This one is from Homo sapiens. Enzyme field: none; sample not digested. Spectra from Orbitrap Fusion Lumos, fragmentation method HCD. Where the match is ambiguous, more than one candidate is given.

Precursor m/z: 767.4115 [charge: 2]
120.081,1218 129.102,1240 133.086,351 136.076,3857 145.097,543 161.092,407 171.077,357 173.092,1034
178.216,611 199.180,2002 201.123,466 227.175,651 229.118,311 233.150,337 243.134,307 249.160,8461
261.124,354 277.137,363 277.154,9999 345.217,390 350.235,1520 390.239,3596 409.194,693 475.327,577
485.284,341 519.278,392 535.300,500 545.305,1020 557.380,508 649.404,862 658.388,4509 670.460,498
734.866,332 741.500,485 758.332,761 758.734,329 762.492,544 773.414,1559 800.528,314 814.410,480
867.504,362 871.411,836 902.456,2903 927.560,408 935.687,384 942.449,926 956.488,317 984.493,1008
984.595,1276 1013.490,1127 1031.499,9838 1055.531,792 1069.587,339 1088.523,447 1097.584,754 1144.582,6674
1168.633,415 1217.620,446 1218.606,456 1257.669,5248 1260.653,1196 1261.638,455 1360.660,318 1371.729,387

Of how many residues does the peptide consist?
13 residues.

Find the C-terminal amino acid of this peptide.
Alanine, A.

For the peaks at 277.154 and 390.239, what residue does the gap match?
Between the peaks lies a gap of 113.085, matching leucine or isoleucine (L/I), for which the residue mass is 113.084.

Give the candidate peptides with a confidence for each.
- YLLIEEDIRDLAA: 99%

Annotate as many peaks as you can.
161.09 y2
545.31 y5
658.39 y6
773.41 y7
902.46 y8
1031.50 y9
1144.58 y10
1257.67 y11
277.15 b2
390.24 b3
1260.65 b10
1013.49 y9-H2O
249.16 a2
199.18 internal LL-CO
201.12 internal DI-CO
227.18 internal LL
229.12 internal DI
243.13 internal IE
136.08 imm Y

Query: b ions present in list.
b2, b3 and b10.

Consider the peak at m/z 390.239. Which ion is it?
m/z 390.239 represents b3, namely the first 3 residues (YLL), charge 1+.